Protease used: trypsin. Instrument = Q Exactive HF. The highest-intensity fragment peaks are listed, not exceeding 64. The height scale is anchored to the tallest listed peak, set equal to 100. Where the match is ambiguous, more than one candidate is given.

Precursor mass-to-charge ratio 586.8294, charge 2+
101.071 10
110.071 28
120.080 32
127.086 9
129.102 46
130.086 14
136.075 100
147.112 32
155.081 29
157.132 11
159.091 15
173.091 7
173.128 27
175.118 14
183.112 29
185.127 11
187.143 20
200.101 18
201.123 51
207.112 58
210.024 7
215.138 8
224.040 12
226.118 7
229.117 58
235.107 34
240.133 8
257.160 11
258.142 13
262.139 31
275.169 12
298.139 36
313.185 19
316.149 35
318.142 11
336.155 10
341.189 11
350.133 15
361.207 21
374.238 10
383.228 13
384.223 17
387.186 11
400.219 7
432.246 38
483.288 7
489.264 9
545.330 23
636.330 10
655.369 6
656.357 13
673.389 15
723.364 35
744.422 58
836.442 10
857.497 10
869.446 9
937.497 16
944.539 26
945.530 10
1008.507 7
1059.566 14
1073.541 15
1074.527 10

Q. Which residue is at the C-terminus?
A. Lysine (K)

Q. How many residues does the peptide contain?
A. Peptide length = 11 residues.

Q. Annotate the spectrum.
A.
147.112 y_1 +K
262.139 y_2 +D
361.207 y_3 +V
432.246 y_4 +A
545.330 y_5 +I
673.389 y_6 +Q
744.422 y_7 +A
944.539 y_9 +SL
1059.566 y_10 +D
229.117 b_2 +LD
316.149 b_3 +S
129.102 y_1-H2O
130.086 y_1-NH3
655.369 y_6-H2O
656.357 y_6-NH3
298.139 b_3-H2O
201.123 a_2
313.185 int. LAQ
384.223 int. AQIA
387.186 int. DSLA
400.219 int. SLAQ
101.071 Imm-Q

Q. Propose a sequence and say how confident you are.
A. LDSLAQIAVDK [confident]

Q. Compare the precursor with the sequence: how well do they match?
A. Error -0.5 ppm vs. calculated m/z 586.8297.